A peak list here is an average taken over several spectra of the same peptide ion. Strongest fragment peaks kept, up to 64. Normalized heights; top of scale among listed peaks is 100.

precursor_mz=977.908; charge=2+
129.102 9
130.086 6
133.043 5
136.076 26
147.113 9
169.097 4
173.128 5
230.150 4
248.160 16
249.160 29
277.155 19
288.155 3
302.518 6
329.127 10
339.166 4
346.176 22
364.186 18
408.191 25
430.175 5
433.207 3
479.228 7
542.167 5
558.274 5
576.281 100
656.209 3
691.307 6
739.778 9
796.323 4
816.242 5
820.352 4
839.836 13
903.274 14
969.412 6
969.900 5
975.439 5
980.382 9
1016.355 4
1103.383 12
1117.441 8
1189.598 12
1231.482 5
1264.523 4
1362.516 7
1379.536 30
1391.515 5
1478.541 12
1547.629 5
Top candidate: YLSISC(cam)NHC(cam)EDPAC(cam)TK
Est. probability: 99%
Other contenders: none in contention
Modifications: carbamidomethylation on C6, carbamidomethylation on C9 and carbamidomethylation on C14
Theoretical neutral mass: 1953.8019 Da
Protein's organism: Escherichia coli
Order taken from the database: Y1-L2
Peak labels: y1+ = 147.113; y2+ = 248.160; y3+ = 408.191; y4+ = 479.228; y5+ = 576.281; y6+ = 691.307; y7+ = 820.352; y8+ = 980.382; y9+ = 1117.441; y10+ = 1231.482; y11+ = 1391.515; y12+ = 1478.541; y12++ = 739.778; y13++ = 796.323; y14++ = 839.836; b2+ = 277.155; b3+ = 364.186; b8+ = 975.439; b11+ = 1379.536; b13+ = 1547.629; y1-H2O+ = 129.102; y1-NH3+ = 130.086; y2-H2O+ = 230.150; y5-H2O+ = 558.274; b3-H2O+ = 346.176; b11-NH3+ = 1362.516; a2+ = 249.160; internal-PA = 169.097; internal-SIS = 288.155; internal-PAC(cam) = 329.127; internal-PAC(cam)T = 430.175; internal-HC(cam)ED = 542.167; imm(C(cam)) = 133.043; imm(Y) = 136.076

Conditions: The biological material was derived from Escherichia coli. The peptide ions were fragmented by HCD.